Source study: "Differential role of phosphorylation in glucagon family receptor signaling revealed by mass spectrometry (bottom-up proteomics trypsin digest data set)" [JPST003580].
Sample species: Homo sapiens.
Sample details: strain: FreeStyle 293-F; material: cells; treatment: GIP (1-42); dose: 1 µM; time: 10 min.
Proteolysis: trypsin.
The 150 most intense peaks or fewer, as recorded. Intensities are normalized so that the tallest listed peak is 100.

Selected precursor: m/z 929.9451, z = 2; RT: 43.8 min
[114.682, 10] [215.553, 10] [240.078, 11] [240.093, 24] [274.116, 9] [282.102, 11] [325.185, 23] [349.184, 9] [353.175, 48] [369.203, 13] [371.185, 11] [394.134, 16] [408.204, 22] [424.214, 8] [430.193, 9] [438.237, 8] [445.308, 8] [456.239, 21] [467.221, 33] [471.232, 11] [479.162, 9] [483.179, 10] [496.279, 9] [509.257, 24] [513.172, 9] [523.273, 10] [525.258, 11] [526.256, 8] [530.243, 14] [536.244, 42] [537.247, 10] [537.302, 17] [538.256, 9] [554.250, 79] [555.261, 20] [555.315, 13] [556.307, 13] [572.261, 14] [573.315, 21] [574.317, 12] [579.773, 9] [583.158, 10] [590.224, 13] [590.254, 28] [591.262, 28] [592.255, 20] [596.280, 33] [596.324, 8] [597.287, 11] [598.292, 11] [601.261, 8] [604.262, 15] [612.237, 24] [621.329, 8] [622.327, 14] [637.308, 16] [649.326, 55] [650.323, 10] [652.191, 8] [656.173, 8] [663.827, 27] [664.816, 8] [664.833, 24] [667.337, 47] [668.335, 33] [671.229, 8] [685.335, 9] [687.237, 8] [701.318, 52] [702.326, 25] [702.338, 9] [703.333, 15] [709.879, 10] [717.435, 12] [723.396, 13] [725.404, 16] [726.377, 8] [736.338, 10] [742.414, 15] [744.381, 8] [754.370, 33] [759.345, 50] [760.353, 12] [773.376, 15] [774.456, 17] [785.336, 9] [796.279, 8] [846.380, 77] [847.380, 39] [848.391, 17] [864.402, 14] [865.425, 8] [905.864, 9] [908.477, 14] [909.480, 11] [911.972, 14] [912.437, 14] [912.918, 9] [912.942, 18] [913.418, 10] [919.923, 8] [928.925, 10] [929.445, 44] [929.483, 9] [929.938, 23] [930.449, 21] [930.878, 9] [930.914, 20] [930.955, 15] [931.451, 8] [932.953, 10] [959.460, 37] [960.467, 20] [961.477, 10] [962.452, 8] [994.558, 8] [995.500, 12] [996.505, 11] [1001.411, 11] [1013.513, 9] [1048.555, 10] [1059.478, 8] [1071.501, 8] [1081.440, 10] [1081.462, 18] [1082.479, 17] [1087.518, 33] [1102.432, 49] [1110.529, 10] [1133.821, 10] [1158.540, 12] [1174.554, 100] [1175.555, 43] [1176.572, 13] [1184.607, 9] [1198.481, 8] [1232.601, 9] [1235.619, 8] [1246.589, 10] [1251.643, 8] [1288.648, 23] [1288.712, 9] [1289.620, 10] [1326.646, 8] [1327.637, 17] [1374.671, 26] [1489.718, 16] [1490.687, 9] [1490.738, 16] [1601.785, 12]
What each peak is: 408.204 y4, 509.257 y5, 596.280 y6, 759.345 y7, 846.380 y8, 959.460 y9, 1087.518 y10, 1174.554 y11, 1374.671 y13, 1601.785 y15, 371.185 b3, 572.261 b5, 685.335 b6, 1013.513 b9, 471.232 y9-H2O 2+, 736.338 y14-NH3 2+, 240.093 b2-H2O, 353.175 b3-H2O, 467.221 b4-H2O, 554.250 b5-H2O, 667.337 b6-H2O, 754.370 b7-H2O, 995.500 b9-H2O, 1246.589 b11-NH3, 597.287 y6 isotope, 668.335 b6-H2O isotope, 760.353 y7 isotope, 847.380 y8 isotope, 848.391 y8 2nd isotope, 960.467 y9 isotope, 961.477 y9 2nd isotope, 996.505 b9-H2O isotope, 1175.555 y11 isotope
Peptide: [Carbamidomethyl]-EALNSLSQLSYSTSSSK
Confidence in the match: less likely, 30%
Also possible: E[Carbamidomethyl]ALNSLSQLSYSTSSSK [less likely, 25%]
Same sequence; the site is what is uncertain.
Measured neutral mass: 1857.876 Da